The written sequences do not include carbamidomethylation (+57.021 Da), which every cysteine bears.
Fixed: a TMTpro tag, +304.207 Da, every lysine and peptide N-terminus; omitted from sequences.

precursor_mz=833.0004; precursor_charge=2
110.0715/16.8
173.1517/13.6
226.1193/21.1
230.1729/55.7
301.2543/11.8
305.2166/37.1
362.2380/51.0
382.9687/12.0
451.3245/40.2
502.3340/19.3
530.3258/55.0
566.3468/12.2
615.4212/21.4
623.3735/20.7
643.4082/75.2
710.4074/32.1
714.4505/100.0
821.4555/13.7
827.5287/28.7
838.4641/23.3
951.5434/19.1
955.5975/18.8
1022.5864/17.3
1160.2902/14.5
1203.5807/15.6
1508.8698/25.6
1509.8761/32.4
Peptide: GPALAIQSGDK
Probability correct: 99%
Modifications: only the fixed ones | Molecular formula: C61[13C]14H127N15[15N]4O22 | Backbone bonds with an ion: 9 of 10 | Measured neutral mass: 1663.986 Da
Peak labels:
305.2166,whole tag
362.2380,b1
451.3245,y1
502.3340,a3
530.3258,b3
566.3468,y2
615.4212,a4
623.3735,y3
643.4082,b4
710.4074,y4
714.4505,b5
827.5287,b6
838.4641,y5
951.5434,y6
955.5975,b7
1022.5864,y7

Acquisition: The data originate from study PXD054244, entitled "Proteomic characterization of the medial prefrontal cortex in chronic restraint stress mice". The analysed material came from Mus musculus. Experimental condition: material: medial prefrontal cortex. Enzymatic digestion was performed using trypsin. MS instrument: Orbitrap Fusion Lumos.